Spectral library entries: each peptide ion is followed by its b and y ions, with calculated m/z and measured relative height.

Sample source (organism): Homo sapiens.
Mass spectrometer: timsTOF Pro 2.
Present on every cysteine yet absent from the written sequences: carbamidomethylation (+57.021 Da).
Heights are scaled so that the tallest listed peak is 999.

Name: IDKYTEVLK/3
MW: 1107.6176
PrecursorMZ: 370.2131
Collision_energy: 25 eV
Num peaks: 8
440.761 666 y7++
488.308 746 y4+
589.356 999 y5+
621.324 653 b5+
750.367 380 b6+
752.419 679 y6+
849.435 360 b7+
880.514 286 y7+

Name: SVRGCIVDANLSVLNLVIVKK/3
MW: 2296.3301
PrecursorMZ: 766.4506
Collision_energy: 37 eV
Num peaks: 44
275.208 283 y2+
337.176 473 b6++
343.209 233 b3+
374.276 288 y3+
386.710 255 b7++
407.281 262 y7++
444.224 999 b8++
463.823 423 y8++
479.742 833 b9++
487.360 600 y4+
513.358 286 y9++
536.764 960 b10++
556.874 298 y10++
560.261 72 b5+
586.429 485 y5+
593.306 267 b11++
613.416 456 y11++
636.822 720 b12++
670.437 295 y12++
673.345 478 b6+
686.356 235 b13++
699.513 195 y6+
705.956 286 y13++
742.898 175 b14++
763.469 267 y14++
772.413 648 b7+
799.920 94 b15++
813.556 915 y7+
856.462 401 b16++
887.440 761 b8+
905.996 288 b17++
926.640 886 y8+
958.477 89 b9+
962.538 274 b18++
1025.708 310 y9+
1072.520 540 b10+
1112.740 632 y10+
1185.604 214 b11+
1225.824 257 y11+
1272.636 91 b12+
1339.867 62 y12+
1371.705 372 b13+
1410.904 135 y13+
1525.931 190 y14+

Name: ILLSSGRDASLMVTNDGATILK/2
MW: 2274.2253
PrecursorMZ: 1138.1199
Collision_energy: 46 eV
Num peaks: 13
340.259 307 b3+
474.329 999 y4+
545.366 593 y5+
717.414 724 y7+
727.446 878 b7+
831.457 724 y8+
842.473 340 b8+
913.510 626 b9+
1000.542 889 b10+
1162.614 593 y11+
1343.735 604 b13+
1362.730 549 y13+
1444.783 692 b14+

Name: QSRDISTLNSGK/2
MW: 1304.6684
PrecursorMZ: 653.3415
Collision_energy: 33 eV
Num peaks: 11
291.166 999 y3+
518.293 658 y5+
600.310 606 b5+
619.341 111 y6+
687.342 410 b6+
706.373 837 y7+
788.390 461 b7+
819.457 563 y8+
901.474 598 b8+
934.484 333 y9+
1015.517 683 b9+

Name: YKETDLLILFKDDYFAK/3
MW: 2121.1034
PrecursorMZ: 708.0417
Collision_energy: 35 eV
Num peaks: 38
292.166 228 b2+
365.218 200 y3+
375.687 226 b6++
421.208 283 b3+
432.229 129 b7++
443.719 303 y7++
488.771 242 b8++
517.253 252 y8++
522.256 256 b4+
528.282 174 y4+
573.795 224 y9++
630.337 452 y10++
637.283 198 b5+
643.309 400 y5+
682.895 198 b11++
686.879 184 y11++
743.421 194 y12++
750.367 321 b6+
758.336 424 y6+
797.922 244 b13++
800.935 375 y13++
851.459 589 y14++
863.451 400 b7+
879.453 174 b14++
886.430 799 y7+
915.980 999 y15++
952.988 254 b15++
976.535 252 b8+
980.027 478 y16++
988.506 163 b16++
1033.499 301 y8+
1089.619 157 b9+
1146.583 347 y9+
1236.688 127 b10+
1259.667 170 y10+
1372.751 145 y11+
1485.835 97 y12+
1600.862 85 y13+

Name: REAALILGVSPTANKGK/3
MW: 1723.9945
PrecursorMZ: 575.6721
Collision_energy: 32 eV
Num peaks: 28
271.158 215 b5++
309.682 33 y6++
327.700 427 b6++
357.188 203 b3+
358.208 356 y7++
384.242 193 b7++
401.725 170 y8++
412.753 163 b8++
428.225 196 b4+
446.272 90 y4+
462.287 201 b9++
479.769 257 y10++
517.309 161 y5+
536.311 206 y11++
541.309 553 b5+
618.357 165 y6+
654.393 702 b6+
697.394 113 b14++
715.410 999 y7+
767.477 220 b7+
802.442 312 y8+
824.499 555 b8+
901.510 276 y9+
923.567 193 b9+
958.532 470 y10+
1010.599 104 b10+
1071.616 127 y11+
1208.700 78 b12+

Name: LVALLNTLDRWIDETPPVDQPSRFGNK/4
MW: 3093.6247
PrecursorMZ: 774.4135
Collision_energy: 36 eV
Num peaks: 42
284.197 366 b3+
397.281 646 b4+
403.219 301 y7++
465.246 270 y4+
467.249 415 y8++
510.365 296 b5+
555.338 306 b10++
621.347 134 y5+
622.823 319 y11++
624.408 129 b6+
648.377 281 b11++
671.349 999 y12++
704.919 152 b12++
708.379 144 y6+
721.873 190 y13++
762.433 185 b13++
786.394 427 y14++
805.432 453 y7+
826.954 142 b14++
838.540 124 b8+
843.908 170 y15++
877.478 193 b15++
900.450 345 y16++
933.490 232 y8+
953.567 242 b9+
974.531 276 b17++
993.489 131 y17++
1048.517 180 y9+
1071.540 203 y18++
1081.578 100 b19++
1109.668 190 b10+
1147.585 227 y10+
1185.595 227 y20++
1244.638 149 y11+
1293.141 162 y22++
1295.747 116 b11+
1341.691 376 y12+
1349.683 255 y23++
1441.743 160 y25++
1523.858 31 b13+
1652.901 113 b14+
1686.808 23 y15+

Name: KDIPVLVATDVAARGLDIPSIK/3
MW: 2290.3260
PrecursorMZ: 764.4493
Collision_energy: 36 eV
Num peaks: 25
357.213 500 b3+
444.282 697 y4+
553.334 423 b5+
557.366 181 y5+
576.337 565 b11++
611.856 489 b12++
620.375 686 y12++
728.412 631 y14++
753.936 664 b15++
763.930 599 y15++
765.487 450 b7+
813.465 461 y16++
842.498 702 y8+
867.991 505 b17++
870.007 148 y17++
919.541 340 y18++
924.533 565 b18++
968.067 999 y19++
973.060 719 b19++
998.599 280 y9+
1024.609 247 y20++
1073.118 434 b21++
1082.123 587 y21++
1151.667 543 b11+
1455.817 401 y14+

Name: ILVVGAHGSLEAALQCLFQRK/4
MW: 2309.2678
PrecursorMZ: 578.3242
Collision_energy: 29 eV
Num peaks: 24
227.175 714 b2+
303.214 459 y2+
326.244 530 b3+
431.272 438 y3+
490.261 999 y7++
538.809 617 b11++
546.803 484 y8++
574.327 336 b12++
578.341 560 y4+
582.321 785 y9++
682.361 403 y11++
691.425 250 y5+
782.419 560 y13++
810.432 617 b16++
810.930 586 y14++
851.456 173 y6+
879.459 714 y15++
914.978 433 y16++
943.489 372 y17++
979.514 377 y7+
1004.538 46 b19++
1092.598 204 y8+
1163.635 428 y9+
1234.672 285 y10+

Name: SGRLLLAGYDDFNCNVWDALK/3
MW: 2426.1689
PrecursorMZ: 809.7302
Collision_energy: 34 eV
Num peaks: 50
260.197 91 y2+
301.162 56 b3+
331.234 311 y3+
356.229 79 b7++
366.208 106 y6++
384.740 76 b8++
414.246 141 b4+
446.261 353 y4+
466.272 116 b9++
503.245 208 y8++
523.785 146 b10++
527.330 171 b5+
560.266 428 y9++
581.299 299 b11++
632.340 999 y5+
633.800 300 y10++
640.414 554 b6+
654.833 119 b12++
691.314 111 y11++
711.451 495 b7+
711.854 220 b13++
731.409 278 y6+
748.827 93 y12++
768.473 201 b8+
791.870 263 b14++
830.359 77 y13++
845.452 274 y7+
848.891 109 b15++
858.870 82 y14++
894.388 190 y15++
898.425 214 b16++
931.536 133 b9+
950.930 103 y16++
991.465 114 b17++
1005.482 261 y8+
1007.472 36 y17++
1046.563 183 b10+
1048.978 56 b18++
1084.497 54 b19++
1119.525 530 y9+
1141.039 66 b20++
1142.065 50 y19++
1161.590 187 b11+
1266.594 77 y10+
1308.658 130 b12+
1381.620 70 y11+
1422.701 84 b13+
1496.647 40 y12+
1659.711 49 y13+
1696.775 6 b15+

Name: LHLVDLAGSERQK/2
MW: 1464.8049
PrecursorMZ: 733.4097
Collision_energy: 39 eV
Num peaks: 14
251.150 737 b2+
364.234 813 b3+
431.272 999 y3+
463.303 779 b4+
578.330 483 b5+
647.347 965 y5+
691.414 525 b6+
704.369 787 y6+
762.451 889 b7+
775.406 737 y7+
888.490 533 y8+
1003.517 517 y9+
1102.585 449 y10+
1215.669 457 y11+

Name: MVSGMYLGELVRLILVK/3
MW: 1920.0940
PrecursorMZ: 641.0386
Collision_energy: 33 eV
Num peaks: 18
246.181 871 y2+
359.265 999 y3+
375.170 799 b4+
472.349 528 y4+
506.210 549 b5+
669.273 450 b6+
708.453 785 y12++
741.535 421 y6+
773.973 478 y13++
802.484 714 y14++
839.379 64 b8+
840.603 435 y7+
846.000 699 y15++
895.534 742 y16++
953.687 392 y8+
1082.730 435 y9+
1139.751 913 y10+
1252.835 93 y11+